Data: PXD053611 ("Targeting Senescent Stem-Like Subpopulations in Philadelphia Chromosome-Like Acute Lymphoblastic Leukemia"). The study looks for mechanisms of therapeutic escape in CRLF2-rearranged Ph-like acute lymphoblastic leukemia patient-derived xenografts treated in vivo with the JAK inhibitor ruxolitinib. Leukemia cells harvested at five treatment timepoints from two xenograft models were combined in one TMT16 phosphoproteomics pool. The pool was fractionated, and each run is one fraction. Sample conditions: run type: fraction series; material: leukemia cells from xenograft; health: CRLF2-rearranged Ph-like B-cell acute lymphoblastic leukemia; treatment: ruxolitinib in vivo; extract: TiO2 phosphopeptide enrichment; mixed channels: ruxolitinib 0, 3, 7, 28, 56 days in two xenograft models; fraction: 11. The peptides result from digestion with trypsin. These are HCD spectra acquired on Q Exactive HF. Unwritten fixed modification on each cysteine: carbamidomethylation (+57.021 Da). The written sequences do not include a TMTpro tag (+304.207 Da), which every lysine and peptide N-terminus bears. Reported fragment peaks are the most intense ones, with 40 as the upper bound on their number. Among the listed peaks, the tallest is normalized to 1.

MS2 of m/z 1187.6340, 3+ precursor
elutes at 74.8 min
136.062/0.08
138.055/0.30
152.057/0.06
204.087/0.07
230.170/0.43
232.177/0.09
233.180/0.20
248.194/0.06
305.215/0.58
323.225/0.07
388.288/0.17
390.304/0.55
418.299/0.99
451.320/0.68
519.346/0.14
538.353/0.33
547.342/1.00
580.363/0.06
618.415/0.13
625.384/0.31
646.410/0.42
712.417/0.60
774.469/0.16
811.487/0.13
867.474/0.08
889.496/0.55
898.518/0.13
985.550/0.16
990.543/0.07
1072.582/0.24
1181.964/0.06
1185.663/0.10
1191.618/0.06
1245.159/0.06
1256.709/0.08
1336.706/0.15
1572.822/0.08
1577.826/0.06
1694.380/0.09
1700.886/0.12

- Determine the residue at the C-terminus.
  It is lysine (K).

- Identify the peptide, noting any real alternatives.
  IEVQDTSGGTTALRPSASTQALSSSVSSSK (very high)

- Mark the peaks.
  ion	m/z
intact tag	305.215
a1	390.304
b1	418.299
y1	451.320
a2	519.346
y2	538.353
b2	547.342
a3	618.415
y3	625.384
b3	646.410
y4	712.417
b4	774.469
y5	811.487
b14^2+	867.474
b5	889.496
y6	898.518
y7	985.550
b6	990.543
y8	1072.582
precursor-NH3^3+	1181.964
y9	1185.663
b9	1191.618
b22^2+	1245.159
y10	1256.709
y25^2+	1336.706
b13	1577.826

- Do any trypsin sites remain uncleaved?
  No site was missed.

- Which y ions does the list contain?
  y1, y2, y3, y4, y5, y6, y7, y8, y9, y10 and y25.

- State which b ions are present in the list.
  b1, b2, b3, b4, b5, b6, b9, b13, b14 and b22.